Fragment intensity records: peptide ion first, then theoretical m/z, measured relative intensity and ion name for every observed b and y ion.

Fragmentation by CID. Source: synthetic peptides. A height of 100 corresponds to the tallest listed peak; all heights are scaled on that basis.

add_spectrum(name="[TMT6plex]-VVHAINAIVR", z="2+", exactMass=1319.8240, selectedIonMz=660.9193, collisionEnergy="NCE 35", masses=[274.187, 286.679, 329.239, 343.221, 375.247, 387.271, 428.307, 432.269, 447.269, 458.309, 467.787, 496.804, 524.329, 565.366, 572.352, 573.863, 636.403, 685.436, 749.487, 756.473, 863.530, 893.532, 934.567, 992.600, 1047.651, 1146.720], heights=[2.0, 1.0, 54.0, 2.0, 7.0, 3.0, 46.0, 39.0, 4.0, 10.0, 88.0, 4.0, 15.0, 29.0, 15.0, 10.0, 22.0, 23.0, 17.0, 47.0, 8.0, 100.0, 10.0, 94.0, 13.0, 43.0], ann=["y(2)", "y(5) 2+", "b(1)", "y(6) 2+", "b(5) 2+", "y(3)", "b(2)", "b(6) 2+", "y(8) 2+", "y(4)", "b(7) 2+", "y(9) 2+", "b(8) 2+", "b(3)", "y(5)", "b(9) 2+", "b(4)", "y(6)", "b(5)", "y(7)", "b(6)", "y(8)", "b(7)", "y(9)", "b(8)", "b(9)"])

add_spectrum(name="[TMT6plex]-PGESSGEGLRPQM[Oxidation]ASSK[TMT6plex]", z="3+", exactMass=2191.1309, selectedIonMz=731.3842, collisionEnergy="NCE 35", masses=[513.287, 600.319, 660.369, 840.433, 873.415], heights=[50.0, 100.0, 100.0, 50.0, 100.0], ann=["b(3)", "b(4)", "y(10) 2+", "y(14) 2+", "b(7)"])

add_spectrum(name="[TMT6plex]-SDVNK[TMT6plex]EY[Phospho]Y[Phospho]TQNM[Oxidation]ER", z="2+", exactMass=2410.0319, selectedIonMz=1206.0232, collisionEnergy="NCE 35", masses=[432.229, 531.298, 565.240, 645.341, 693.298, 794.346, 809.354, 859.878, 883.857, 940.878, 990.412, 1002.598, 1037.376, 1047.926, 1054.446, 1118.967, 1131.641, 1280.405, 1374.671, 1409.448, 1617.700, 1718.748, 1766.706, 1846.807, 1880.749, 1979.817], heights=[89.0, 27.0, 16.0, 21.0, 35.0, 38.0, 2.0, 31.0, 6.0, 40.0, 100.0, 70.0, 49.0, 19.0, 19.0, 35.0, 82.0, 30.0, 15.0, 4.0, 16.0, 10.0, 24.0, 13.0, 20.0, 67.0], ann=["b(2)", "b(3)", "y(4)", "b(4)", "y(5)", "y(6)", "b(8) 2+", "b(9) 2+", "y(10) 2+", "y(11) 2+", "y(12) 2+", "b(5)", "y(7)", "y(13) 2+", "b(12) 2+", "b(13) 2+", "b(6)", "y(8)", "b(7)", "y(9)", "b(8)", "b(9)", "y(10)", "b(10)", "y(11)", "y(12)"])

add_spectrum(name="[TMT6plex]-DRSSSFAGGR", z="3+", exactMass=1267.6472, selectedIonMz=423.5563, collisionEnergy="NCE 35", masses=[175.119, 180.603, 232.140, 251.153, 254.137, 289.162, 294.669, 297.653, 338.185, 341.169, 345.197, 360.199, 381.701, 455.235, 462.736, 490.754, 501.298, 507.267, 519.264, 547.775, 588.330, 594.299, 675.362, 681.331, 768.363, 909.463], heights=[21.0, 3.0, 3.0, 27.0, 6.0, 36.0, 9.0, 3.0, 8.0, 4.0, 25.0, 100.0, 16.0, 22.0, 38.0, 44.0, 3.0, 49.0, 57.0, 99.0, 1.0, 24.0, 1.0, 12.0, 11.0, 2.0], ann=["y(1)", "y(4) 2+", "y(2)", "b(2) 2+", "y(5) 2+", "y(3)", "b(3) 2+", "y(6) 2+", "b(4) 2+", "y(7) 2+", "b(1)", "y(4)", "b(5) 2+", "b(6) 2+", "y(9) 2+", "b(7) 2+", "b(2)", "y(5)", "b(8) 2+", "b(9) 2+", "b(3)", "y(6)", "b(4)", "y(7)", "y(8)", "b(6)"])

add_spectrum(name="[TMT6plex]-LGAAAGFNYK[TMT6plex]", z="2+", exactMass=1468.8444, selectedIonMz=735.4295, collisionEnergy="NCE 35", masses=[343.254, 376.276, 400.276, 471.313, 539.339, 542.350, 613.387, 653.382, 670.409, 800.450, 817.477, 857.472, 928.509, 931.520, 999.546, 1070.583, 1094.583, 1127.605], heights=[37.0, 36.0, 32.0, 70.0, 31.0, 82.0, 65.0, 38.0, 24.0, 24.0, 26.0, 98.0, 76.0, 33.0, 61.0, 18.0, 21.0, 100.0], ann=["b(1)", "y(1)", "b(2)", "b(3)", "y(2)", "b(4)", "b(5)", "y(3)", "b(6)", "y(4)", "b(7)", "y(5)", "y(6)", "b(8)", "y(7)", "y(8)", "b(9)", "y(9)"])

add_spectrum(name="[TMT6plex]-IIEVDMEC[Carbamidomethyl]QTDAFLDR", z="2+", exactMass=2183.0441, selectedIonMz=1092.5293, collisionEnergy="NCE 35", masses=[343.254, 403.230, 456.338, 550.298, 585.381, 621.336, 684.449, 736.362, 750.808, 799.476, 800.343, 837.410, 930.517, 965.469, 1059.559, 1125.499, 1219.590, 1254.542, 1347.649, 1385.582, 1448.696, 1500.609, 1563.723, 1599.678, 1634.760, 1728.720, 1781.829, 1841.804, 1894.913], heights=[18.0, 3.0, 19.0, 6.0, 47.0, 83.0, 22.0, 7.0, 1.0, 100.0, 26.0, 8.0, 18.0, 7.0, 43.0, 25.0, 9.0, 15.0, 9.0, 79.0, 5.0, 30.0, 52.0, 23.0, 8.0, 19.0, 5.0, 29.0, 2.0], ann=["b(1)", "y(3)", "b(2)", "y(4)", "b(3)", "y(5)", "b(4)", "y(6)", "y(12) 2+", "b(5)", "y(13) 2+", "y(7)", "b(6)", "y(8)", "b(7)", "y(9)", "b(8)", "y(10)", "b(9)", "y(11)", "b(10)", "y(12)", "b(11)", "y(13)", "b(12)", "y(14)", "b(13)", "y(15)", "b(14)"])

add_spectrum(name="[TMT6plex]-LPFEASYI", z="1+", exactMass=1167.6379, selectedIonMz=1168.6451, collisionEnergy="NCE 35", masses=[343.254, 440.307, 587.375, 716.418, 729.345, 787.455, 826.398, 874.487, 1037.551], heights=[16.0, 1.0, 10.0, 83.0, 1.0, 68.0, 65.0, 93.0, 100.0], ann=["b(1)", "b(2)", "b(3)", "b(4)", "y(6)", "b(5)", "y(7)", "b(6)", "b(7)"])

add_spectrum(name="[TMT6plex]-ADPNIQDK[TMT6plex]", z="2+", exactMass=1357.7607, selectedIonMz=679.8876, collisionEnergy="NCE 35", masses=[301.207, 376.276, 416.234, 491.303, 513.287, 619.361, 627.330, 732.445, 740.414, 846.488, 868.473, 943.541, 983.500, 1058.568], heights=[8.0, 35.0, 90.0, 5.0, 1.0, 9.0, 5.0, 4.0, 4.0, 2.0, 3.0, 100.0, 29.0, 5.0], ann=["b(1)", "y(1)", "b(2)", "y(2)", "b(3)", "y(3)", "b(4)", "y(4)", "b(5)", "y(5)", "b(6)", "y(6)", "b(7)", "y(7)"])

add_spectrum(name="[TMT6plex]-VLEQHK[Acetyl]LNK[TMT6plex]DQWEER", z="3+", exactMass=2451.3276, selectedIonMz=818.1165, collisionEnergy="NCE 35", masses=[304.162, 329.239, 418.745, 433.204, 442.323, 503.798, 560.340, 571.365, 610.317, 617.361, 619.283, 667.339, 699.424, 723.881, 747.342, 808.933, 836.483, 853.504, 862.369, 877.463, 917.533, 941.492, 1006.013, 1006.588, 1010.573, 1062.555, 1075.094, 1119.672, 1139.615, 1219.627, 1233.715, 1333.670, 1446.754], heights=[10.0, 7.0, 3.0, 2.0, 6.0, 9.0, 10.0, 13.0, 7.0, 4.0, 4.0, 8.0, 13.0, 12.0, 39.0, 15.0, 9.0, 100.0, 5.0, 7.0, 13.0, 9.0, 2.0, 17.0, 8.0, 34.0, 41.0, 6.0, 16.0, 1.0, 3.0, 2.0, 2.0], ann=["y(2)", "b(1)", "b(5) 2+", "y(3)", "b(2)", "b(6) 2+", "b(7) 2+", "b(3)", "y(7) 2+", "b(8) 2+", "y(4)", "y(8) 2+", "b(4)", "y(9) 2+", "y(5)", "y(10) 2+", "b(5)", "b(10) 2+", "y(6)", "y(11) 2+", "b(11) 2+", "y(12) 2+", "y(13) 2+", "b(6)", "b(12) 2+", "y(14) 2+", "b(13) 2+", "b(7)", "b(14) 2+", "y(7)", "b(8)", "y(8)", "y(9)"])